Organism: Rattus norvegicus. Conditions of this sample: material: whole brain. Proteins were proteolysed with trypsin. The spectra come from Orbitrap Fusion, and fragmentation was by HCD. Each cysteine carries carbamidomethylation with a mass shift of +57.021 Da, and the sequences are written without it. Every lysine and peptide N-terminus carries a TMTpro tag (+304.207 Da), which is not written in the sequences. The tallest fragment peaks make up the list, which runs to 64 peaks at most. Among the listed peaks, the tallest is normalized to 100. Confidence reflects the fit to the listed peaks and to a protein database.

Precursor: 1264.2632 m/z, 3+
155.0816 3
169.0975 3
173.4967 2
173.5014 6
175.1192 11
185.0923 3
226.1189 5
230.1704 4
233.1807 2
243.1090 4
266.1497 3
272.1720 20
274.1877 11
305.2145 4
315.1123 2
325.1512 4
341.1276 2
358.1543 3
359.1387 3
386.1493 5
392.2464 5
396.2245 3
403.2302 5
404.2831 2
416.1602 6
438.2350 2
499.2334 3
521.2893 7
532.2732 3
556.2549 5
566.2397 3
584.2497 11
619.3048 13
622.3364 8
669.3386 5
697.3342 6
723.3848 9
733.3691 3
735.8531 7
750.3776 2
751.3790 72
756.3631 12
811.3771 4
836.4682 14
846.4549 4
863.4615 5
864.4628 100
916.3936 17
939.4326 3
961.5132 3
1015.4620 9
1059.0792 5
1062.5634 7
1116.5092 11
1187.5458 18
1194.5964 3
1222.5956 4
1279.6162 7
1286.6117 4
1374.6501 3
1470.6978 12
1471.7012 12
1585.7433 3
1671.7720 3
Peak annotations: 175.1192 (y1+), 274.1877 (y2+), 403.2302 (y3+), 532.2732 (y4+), 619.3048 (y5+), 756.3631 (y6+), 916.3936 (y7+), 1015.4620 (y8+), 1116.5092 (y9+), 1187.5458 (y10+), 1286.6117 (y11+), 1470.6978 (y13+), 735.8531 (y13++), 1671.7720 (y15+), 392.2464 (b1+), 521.2893 (b2+), 622.3364 (b3+), 751.3790 (b4+), 864.4628 (b5+), 961.5132 (b6+), 1062.5634 (b7+), 1222.5956 (b8+), 1279.6162 (b9+), 499.2334 (y8-H2O++), 733.3691 (b4-H2O+), 846.4549 (b5-H2O+), 723.3848 (a4+), 836.4682 (a5+), 1194.5964 (a8+), 155.0816 (internal GP), 169.0975 (internal PA), 185.0923 (internal PS), 226.1189 (internal GPA), 243.1090 (internal NQ), 315.1123 (internal CGP), 341.1276 (internal PTC-H2O), 359.1387 (internal PTC), 386.1493 (internal CGPA), 396.2245 (internal PALN), 416.1602 (internal PTCG), 584.2497 (internal PTCGPA), 305.2145 (cleaved tag), 1471.7012 (y13+ isotope)
Proposed peptide: SETEIPTCGPALNQSTESNPSVATVCHSEEVR
Probability correct: 0.99
Chemical formula: C149[13C]7H253N43[15N]2O60S2
Calculated monoisotopic mass: 3789.7746 Da
Mass error: -1.8 ppm
Matched intensity: 83%
Bond coverage: 22 of 31
From protein: E3 ubiquitin-protein ligase Praja-2 (Pja2, Q63364)